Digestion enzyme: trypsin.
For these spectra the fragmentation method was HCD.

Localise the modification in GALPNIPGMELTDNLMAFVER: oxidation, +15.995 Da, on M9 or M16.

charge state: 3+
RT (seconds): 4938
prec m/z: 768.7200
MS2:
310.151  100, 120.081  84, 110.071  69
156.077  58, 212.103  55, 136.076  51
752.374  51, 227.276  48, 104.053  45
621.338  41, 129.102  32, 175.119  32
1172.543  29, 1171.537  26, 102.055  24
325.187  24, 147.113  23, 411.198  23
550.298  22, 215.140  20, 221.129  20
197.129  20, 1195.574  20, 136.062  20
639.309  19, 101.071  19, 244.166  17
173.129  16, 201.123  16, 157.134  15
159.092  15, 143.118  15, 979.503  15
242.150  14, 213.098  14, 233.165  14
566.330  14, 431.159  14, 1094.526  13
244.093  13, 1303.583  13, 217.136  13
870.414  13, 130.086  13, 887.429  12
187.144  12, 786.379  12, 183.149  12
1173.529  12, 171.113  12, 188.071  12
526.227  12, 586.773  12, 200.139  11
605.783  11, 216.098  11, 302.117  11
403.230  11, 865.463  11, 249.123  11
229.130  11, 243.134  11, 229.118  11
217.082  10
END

Take y6 at 752.374, y8 at 979.503 and y10 at 1195.574: this evidence fits M9 and not M16. GALPNIPGM[Oxidation]ELTDNLMAFVER, with M9 as the site.

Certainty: very high
Peak identities: 175.119 = y1, 403.230 = y3, 550.298 = y4, 621.338 = y5, 752.374 = y6, 865.463 = y7, 979.503 = y8, 1094.526 = y9, 1195.574 = y10, 242.150 = b3, 566.330 = b6, 101.071 = a2, 302.117 = int(PGM[Oxidation]), 325.187 = int(LPN), 431.159 = int(PGM[Oxidation]E), 102.055 = immonium E, 104.053 = immonium M, 120.081 = immonium F